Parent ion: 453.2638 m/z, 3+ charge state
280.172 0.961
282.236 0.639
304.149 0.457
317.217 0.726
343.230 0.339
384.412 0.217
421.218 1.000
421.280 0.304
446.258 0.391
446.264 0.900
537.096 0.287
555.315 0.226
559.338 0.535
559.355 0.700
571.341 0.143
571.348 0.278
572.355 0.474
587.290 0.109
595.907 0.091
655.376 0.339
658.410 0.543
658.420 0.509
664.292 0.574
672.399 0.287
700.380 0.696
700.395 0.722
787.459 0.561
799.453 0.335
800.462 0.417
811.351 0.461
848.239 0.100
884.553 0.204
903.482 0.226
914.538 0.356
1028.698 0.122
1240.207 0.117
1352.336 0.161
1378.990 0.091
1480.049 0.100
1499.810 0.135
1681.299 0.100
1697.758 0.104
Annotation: 280.172: y5++; 317.217: y3; 343.230: b3; 446.264: y4; 559.338: y5; 571.348: b5; 658.410: y6; 700.395: b6; 787.459: y7; 799.453: b7
Proposed peptides:
- KITIDEVIEGIK	strong, 90%
Mass error: -12.4 ppm | Bonds covered: 6 of 11 | Protein: Branched-chain-amino-acid transaminase (NEF87_001447, A0ABY6HQJ4) | Protein positions: 278-289

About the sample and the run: The origin of the sample is Candidatus Lokiarchaeum ossiferum. Mild formaldehyde crosslinking, detergent lysis, anti-Lokiactin or IgG magnetic-bead IP; on-bead LysC/trypsin digestion, C18 StageTips; nanoLC (Aurora C18, 60 min gradient) on timsTOF HT in DDA-PASEF mode; FragPipe label-free quantification. Experimental condition: material: formaldehyde-crosslinked cell lysate; treatment: IgG beads (control); extract: immunoprecipitation, on-bead digest. The digestion used trypsin. Which instrument? timsTOF HT.